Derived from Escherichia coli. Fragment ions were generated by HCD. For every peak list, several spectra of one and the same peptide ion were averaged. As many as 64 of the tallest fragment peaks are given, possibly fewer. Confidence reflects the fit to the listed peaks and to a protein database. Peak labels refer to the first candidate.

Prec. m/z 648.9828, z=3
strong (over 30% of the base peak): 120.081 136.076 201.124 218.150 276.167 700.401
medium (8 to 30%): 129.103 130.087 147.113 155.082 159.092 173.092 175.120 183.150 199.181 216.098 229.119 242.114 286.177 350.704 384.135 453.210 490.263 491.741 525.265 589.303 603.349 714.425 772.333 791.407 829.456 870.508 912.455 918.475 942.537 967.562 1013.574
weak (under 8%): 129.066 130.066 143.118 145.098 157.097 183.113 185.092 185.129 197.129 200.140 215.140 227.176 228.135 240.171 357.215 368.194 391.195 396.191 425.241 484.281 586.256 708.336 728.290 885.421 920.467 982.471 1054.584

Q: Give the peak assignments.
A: y1 (175.12); y2 (276.17); y3 (391.20); y4 (490.26); y5 (603.35); y6 (700.40); y6^2 (350.70); y8 (870.51); y9 (967.56); y9^2 (484.28); y10 (1054.58); b2 (216.10); b6 (728.29); internal SPG (242.11); internal PLVD (425.24); imm. Y (136.08)

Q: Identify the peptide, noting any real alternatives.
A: TNYDAYYSPGLPLVDTR (confidence 99%)

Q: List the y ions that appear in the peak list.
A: y1, y2, y3, y4, y5, y6, y8, y9 and y10.

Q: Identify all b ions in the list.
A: b2 and b6.

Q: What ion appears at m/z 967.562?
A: m/z 967.562, ion y9, the last 9 residues (PGLPLVDTR), charge 1+.